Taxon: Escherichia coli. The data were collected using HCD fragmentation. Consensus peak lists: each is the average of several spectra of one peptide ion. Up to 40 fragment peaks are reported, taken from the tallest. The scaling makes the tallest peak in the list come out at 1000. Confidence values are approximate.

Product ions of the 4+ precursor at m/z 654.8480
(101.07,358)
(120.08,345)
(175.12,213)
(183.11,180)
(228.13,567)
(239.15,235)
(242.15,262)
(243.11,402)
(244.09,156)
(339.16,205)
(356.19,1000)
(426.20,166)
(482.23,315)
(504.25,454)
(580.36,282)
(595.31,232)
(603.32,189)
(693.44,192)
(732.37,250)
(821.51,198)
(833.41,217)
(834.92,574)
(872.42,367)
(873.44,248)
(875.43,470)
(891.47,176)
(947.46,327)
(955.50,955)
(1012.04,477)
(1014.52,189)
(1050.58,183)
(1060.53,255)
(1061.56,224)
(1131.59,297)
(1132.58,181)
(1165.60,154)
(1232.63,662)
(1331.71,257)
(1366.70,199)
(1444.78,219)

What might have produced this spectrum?
INQLLNESLM[Oxidation]LVTALNTHIGYDK 99%

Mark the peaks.
356.19 b3, 1232.63 y11, 228.13 b2, 101.07 immonium Q, 947.46 y8, 482.23 y4, 1131.59 y10, 732.37 y6, 595.31 y5, 1444.78 y13, 339.16 b3-NH3, 1132.58 y10 isotope

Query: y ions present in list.
y4, y5, y6, y8, y10, y11 and y13.